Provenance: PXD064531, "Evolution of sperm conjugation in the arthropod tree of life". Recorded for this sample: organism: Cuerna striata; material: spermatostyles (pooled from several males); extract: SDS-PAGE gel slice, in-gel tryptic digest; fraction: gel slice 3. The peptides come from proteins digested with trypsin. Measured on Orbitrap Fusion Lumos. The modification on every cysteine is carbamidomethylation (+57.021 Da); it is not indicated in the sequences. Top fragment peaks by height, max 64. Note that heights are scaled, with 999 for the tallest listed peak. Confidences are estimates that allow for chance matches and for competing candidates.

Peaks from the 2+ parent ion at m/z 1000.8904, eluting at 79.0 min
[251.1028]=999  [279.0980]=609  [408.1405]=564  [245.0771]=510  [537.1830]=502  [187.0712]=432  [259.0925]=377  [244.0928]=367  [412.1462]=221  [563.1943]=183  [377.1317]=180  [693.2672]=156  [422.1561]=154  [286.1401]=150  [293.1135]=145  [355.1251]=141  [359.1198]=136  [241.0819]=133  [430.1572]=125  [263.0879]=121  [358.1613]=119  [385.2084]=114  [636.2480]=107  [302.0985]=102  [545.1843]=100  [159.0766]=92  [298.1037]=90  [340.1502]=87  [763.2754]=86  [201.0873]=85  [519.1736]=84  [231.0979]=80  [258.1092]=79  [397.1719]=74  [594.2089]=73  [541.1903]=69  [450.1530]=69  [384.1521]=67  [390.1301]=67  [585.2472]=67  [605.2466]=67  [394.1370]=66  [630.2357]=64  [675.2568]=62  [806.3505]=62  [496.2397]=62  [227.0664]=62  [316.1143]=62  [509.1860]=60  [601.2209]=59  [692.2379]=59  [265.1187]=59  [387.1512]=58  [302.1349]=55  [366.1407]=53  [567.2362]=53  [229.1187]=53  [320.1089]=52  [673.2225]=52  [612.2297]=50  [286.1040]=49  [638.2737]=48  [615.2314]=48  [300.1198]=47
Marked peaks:
- y2 +ED, 263.0879
- y3 +G, 320.1089
- y4 +G, 377.1317
- y6 +GE, 563.1943
- y7 +E, 692.2379
- y8 +A, 763.2754
- b2 +DY, 279.0980
- b3 +E, 408.1405
- b4 +E, 537.1830
- b5 +V, 636.2480
- b6 +G, 693.2672
- b7 +L, 806.3505
- y2-18, 245.0771
- y3-18, 302.0985
- y4-18, 359.1198
- y6-18, 545.1843
- b3-18, 390.1301
- b4-18, 519.1736
- b6-18, 675.2568
- a2, 251.1028
- a4, 509.1860
- int EG-28, 159.0766
- int EG, 187.0712
- int EA, 201.0873
- int EV, 229.1187
- int TE, 231.0979
- int EE-18, 241.0819
- int GEG, 244.0928
- int AEG, 258.1092
- int EE, 259.0925
- int YE-28, 265.1187
- int EVG, 286.1401
- int YE, 293.1135
- int EGE-18, 298.1037
- int TEA, 302.1349
- int EGE, 316.1143
- int EEV-18, 340.1502
- int EEV, 358.1613
- int VGLD, 385.2084
- int EAEG, 387.1512
- int YEE, 422.1561
Call: DYEEVGLDSTEAEGEGGED (prob. 0.99)
Calculated mass: 1999.7654 Da | Order taken from the database: D1-Y2, D8-E11, G14-E15, E18-D19